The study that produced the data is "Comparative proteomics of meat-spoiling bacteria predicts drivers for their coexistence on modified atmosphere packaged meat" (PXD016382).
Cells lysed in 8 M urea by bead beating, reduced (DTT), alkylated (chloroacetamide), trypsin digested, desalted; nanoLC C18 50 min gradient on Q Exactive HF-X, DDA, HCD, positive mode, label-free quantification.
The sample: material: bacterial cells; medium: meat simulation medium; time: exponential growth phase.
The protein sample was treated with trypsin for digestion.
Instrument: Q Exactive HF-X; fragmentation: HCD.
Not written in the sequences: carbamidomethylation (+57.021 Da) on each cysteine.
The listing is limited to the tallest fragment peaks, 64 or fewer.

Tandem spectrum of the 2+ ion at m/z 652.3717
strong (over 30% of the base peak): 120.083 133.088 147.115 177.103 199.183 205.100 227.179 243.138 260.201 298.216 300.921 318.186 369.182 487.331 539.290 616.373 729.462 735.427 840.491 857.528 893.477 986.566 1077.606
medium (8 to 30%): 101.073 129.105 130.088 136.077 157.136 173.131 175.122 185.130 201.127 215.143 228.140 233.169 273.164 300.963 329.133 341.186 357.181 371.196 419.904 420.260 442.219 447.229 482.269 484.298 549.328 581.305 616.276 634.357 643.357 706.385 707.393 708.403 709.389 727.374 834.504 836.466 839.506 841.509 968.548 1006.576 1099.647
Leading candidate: GFIEQIENIIK
Conf.: 99%
Mods: none
Elemental formula: C60H98N14O18
Calculated mass: 1302.7184 Da
Matched intensity: 43%
Backbone bonds with an ion: 8 of 10
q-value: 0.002
Source protein: RNA helicase (deaD, A0A1D2KMV1)
Protein's organism: Brochothrix thermosphacta
Precursor neutral mass: 1302.729 Da
Order not shown by the fragments: G1-F2, N8-I9
Peak labels: 101.073 (immonium Q), 120.083 (immonium F), 129.105 (y1-H2O), 130.088 (y1-NH3), 147.115 (y1), 177.103 (a2), 205.100 (b2), 260.201 (y2), 318.186 (b3), 357.181 (int. IEN), 371.196 (int. IEQ), 420.260 (y7-H2O^2), 447.229 (b4), 487.331 (y4), 616.373 (y5), 729.462 (y6), 839.506 (y7-H2O), 840.491 (y7-NH3), 857.528 (y7), 968.548 (y8-H2O), 986.566 (y8), 1099.647 (y9)